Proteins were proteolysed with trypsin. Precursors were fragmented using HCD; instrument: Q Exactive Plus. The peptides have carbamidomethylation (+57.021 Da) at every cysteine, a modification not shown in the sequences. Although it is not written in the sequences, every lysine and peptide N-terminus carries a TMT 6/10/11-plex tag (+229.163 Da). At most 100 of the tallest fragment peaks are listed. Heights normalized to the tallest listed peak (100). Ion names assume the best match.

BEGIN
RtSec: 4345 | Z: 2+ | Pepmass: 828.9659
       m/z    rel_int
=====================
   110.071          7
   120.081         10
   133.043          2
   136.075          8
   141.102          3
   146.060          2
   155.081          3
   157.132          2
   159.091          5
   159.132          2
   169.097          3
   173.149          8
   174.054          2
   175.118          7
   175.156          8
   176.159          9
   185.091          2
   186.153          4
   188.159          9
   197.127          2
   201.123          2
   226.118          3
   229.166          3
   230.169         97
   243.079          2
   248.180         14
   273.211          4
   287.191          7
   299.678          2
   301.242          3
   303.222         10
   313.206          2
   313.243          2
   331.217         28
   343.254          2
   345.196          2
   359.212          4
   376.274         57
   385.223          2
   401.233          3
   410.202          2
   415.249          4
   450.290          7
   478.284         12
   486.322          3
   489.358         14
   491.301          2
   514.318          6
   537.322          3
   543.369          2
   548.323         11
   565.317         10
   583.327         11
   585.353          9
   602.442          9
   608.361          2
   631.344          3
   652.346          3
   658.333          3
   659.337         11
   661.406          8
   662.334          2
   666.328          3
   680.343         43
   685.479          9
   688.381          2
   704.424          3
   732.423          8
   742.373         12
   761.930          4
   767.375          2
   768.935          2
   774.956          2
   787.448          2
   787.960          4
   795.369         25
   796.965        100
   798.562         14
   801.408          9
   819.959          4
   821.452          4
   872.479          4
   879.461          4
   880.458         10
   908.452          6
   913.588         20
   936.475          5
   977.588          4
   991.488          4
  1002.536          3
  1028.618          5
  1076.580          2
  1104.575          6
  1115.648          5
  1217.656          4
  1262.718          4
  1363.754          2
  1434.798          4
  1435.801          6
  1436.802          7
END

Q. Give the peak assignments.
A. F immonium = 120.081 | intact tag = 230.169 | a1 = 303.222 | b1 = 331.217 | y1 = 376.274 | a2 = 450.290 | b2 = 478.284 | y2 = 489.358 | a3 = 537.322 | b3 = 565.317 | y3 = 602.442 | a4 = 652.346 | b4-H2O = 662.334 | b4 = 680.343 | y4-CH4SO = 685.479 | a5 = 767.375 | b5 = 795.369 | p-CH4SO^2+ = 796.965 | y5-CH4SO = 798.562 | p-H2O^2+ = 819.959 | a6 = 880.458 | b6 = 908.452 | y6-CH4SO = 913.588 | y6 = 977.588 | b7-CH4SO = 991.488 | y7-CH4SO = 1028.618 | b8-CH4SO = 1104.575 | y8-CH4SO = 1115.648 | b9-CH4SO = 1217.656 | y9-CH4SO = 1262.718

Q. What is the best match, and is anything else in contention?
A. {"TFSN[+0.9840]DIM[+15.9949]LLK": "99%"}

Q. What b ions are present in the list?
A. b1, b2, b3, b4, b5 and b6.

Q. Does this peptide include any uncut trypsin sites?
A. No missed cleavages.

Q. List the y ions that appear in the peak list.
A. y1, y2, y3 and y6.

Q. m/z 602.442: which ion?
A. mz=602.442; ion=y3; description=the last 3 residues (LLK), charge 1+